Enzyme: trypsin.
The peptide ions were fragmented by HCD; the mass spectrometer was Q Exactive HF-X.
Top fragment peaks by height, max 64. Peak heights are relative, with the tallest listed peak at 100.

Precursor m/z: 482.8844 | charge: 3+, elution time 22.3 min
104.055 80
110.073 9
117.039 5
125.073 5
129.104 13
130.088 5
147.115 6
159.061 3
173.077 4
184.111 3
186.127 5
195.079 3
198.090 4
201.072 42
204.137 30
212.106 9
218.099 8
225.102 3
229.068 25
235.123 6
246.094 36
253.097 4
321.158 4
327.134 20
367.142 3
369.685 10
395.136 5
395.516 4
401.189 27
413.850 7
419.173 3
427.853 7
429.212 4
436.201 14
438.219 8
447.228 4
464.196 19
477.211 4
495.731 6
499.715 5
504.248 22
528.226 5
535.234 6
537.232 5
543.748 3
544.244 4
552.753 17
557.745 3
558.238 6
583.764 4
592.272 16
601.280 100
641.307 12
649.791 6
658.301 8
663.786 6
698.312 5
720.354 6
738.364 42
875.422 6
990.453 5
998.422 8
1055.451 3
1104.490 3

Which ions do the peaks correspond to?
601.280 = y12(2+) | 104.055 = imm. M | 738.364 = y8 | 246.094 = b2 | 204.137 = y2 | 401.189 = y12(3+) | 229.068 = b2-NH3 | 504.248 = y6 | 327.134 = internal PND | 464.196 = internal PNDH | 552.753 = y11(2+) | 592.272 = y12-H2O(2+) | 129.104 = y1-H2O | 641.307 = y7 | 369.685 = y8(2+) | 212.106 = internal NP | 110.073 = imm. H | 438.219 = y9(2+) | 218.099 = a2 | 658.301 = y13(2+) | 147.115 = y1 | 235.123 = internal HP | 535.234 = internal PHGGGE | 875.422 = y9 | 495.731 = y10(2+) | 720.354 = y8-H2O | 649.791 = y13-NH3(2+) | 186.127 = y2-H2O | 990.453 = y10 | 698.312 = internal PNDHPH | 130.088 = y1-NH3 | 429.212 = y5-H2O | 253.097 = internal DH | 477.211 = p-NH3(3+) | 447.228 = y5 | 544.244 = y11-NH3(2+) | 321.158 = y7(2+) | 367.142 = internal NDH | 543.748 = y11-H2O(2+) | 225.102 = internal DH-CO | 184.111 = internal NP-CO | 1104.490 = y11

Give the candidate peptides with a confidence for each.
1) MNPNDHPHGGGEGK - confident, 99%